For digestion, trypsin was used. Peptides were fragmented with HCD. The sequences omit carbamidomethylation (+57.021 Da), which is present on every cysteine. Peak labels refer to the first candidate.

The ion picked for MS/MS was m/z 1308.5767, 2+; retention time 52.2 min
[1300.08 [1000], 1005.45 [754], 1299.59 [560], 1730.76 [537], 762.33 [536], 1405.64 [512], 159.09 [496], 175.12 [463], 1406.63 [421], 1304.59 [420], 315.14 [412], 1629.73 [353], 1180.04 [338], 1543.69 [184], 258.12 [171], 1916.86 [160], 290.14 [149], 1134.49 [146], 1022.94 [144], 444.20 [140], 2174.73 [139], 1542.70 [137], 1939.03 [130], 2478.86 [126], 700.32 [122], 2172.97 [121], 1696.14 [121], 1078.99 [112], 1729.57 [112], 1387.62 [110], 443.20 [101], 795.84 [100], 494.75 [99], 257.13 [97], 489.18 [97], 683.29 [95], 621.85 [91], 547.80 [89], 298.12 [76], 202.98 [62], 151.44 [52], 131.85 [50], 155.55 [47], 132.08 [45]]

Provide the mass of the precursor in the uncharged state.
Result 2615.139 Da; calc: (m/z − 1.00728) × 2.

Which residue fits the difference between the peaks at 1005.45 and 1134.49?
Taking the difference yields 129.04, in agreement with glutamate (E), residue mass 129.04.

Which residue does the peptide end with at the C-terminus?
That is arginine (R).

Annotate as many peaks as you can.
y1 +R: 175.12
y2 +D: 290.14
y7: 762.33
y9 +GW: 1005.45
y10 +E: 1134.49
y12 +GL: 1304.59
y13 +T: 1405.64
y14 +H: 1542.70
y15 +S: 1629.73
y16 +T: 1730.76
y17 +W: 1916.86
y18²⁺ +Q: 1022.94
y19 +Q: 2172.97
y20²⁺ +W: 1180.04
b2 +AW: 258.12
b3 +W: 444.20
b5 +QQ: 700.32
y13-H2O: 1387.62
b5-NH3: 683.29
prec-H2O²⁺: 1299.59
prec-NH3²⁺: 1300.08
internal-QQ: 257.13
internal-WQ: 315.14
internal-WQQ: 443.20
immonium W: 159.09
y14 M+1: 1543.69

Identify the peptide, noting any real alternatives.
AWWQQWTSHTGLEGWGGTQEDR (prob. 0.99)

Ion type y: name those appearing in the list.
y1, y2, y7, y9, y10, y12, y13, y14, y15, y16, y17, y18, y19 and y20.